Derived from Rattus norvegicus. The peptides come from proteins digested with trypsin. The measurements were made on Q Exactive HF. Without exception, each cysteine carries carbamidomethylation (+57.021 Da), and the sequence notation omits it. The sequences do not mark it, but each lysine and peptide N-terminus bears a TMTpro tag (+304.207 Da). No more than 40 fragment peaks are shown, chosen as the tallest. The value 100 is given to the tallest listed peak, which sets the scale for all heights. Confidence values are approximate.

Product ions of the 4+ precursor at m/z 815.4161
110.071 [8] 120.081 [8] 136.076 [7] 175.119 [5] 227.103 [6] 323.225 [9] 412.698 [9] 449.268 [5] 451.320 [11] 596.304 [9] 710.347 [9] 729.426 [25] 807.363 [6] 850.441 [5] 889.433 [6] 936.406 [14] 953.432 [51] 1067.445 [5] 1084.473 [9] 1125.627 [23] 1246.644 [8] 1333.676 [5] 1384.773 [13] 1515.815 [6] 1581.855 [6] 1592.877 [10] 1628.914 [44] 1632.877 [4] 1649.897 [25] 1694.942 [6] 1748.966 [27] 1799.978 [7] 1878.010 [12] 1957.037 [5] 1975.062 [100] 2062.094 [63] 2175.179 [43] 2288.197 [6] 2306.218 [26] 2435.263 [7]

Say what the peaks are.
* 175.119 = y1
* 729.426 = y7
* 1125.627 = y11
* 1592.877 = y15
* 1649.897 = y16
* 1748.966 = y17
* 1878.010 = y18
* 1975.062 = y19
* 2062.094 = y20
* 2175.179 = y21
* 2306.218 = y22
* 2435.263 = y23
* 850.441 = y24^3+
* 449.268 = b2
* 596.304 = b3
* 710.347 = b4
* 953.432 = b6
* 1084.473 = b7
* 1632.877 = y16-NH3
* 1957.037 = y19-H2O
* 2288.197 = y22-H2O
* 807.363 = b5-NH3
* 889.433 = b6-CH4SO
* 936.406 = b6-NH3
* 1067.445 = b7-NH3
* 227.103 = internal PE

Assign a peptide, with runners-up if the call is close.
GSM(+15.99)NNEMLSPEVGPVRDPLADGVEVLGR
P(correct): 99%

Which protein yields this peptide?
Membrane-associated phosphatidylinositol transfer protein 1 (Pitpnm1, Q5U2N3), residues 592 to 619.

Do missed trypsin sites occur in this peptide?
Yes: after R16 (1 in all).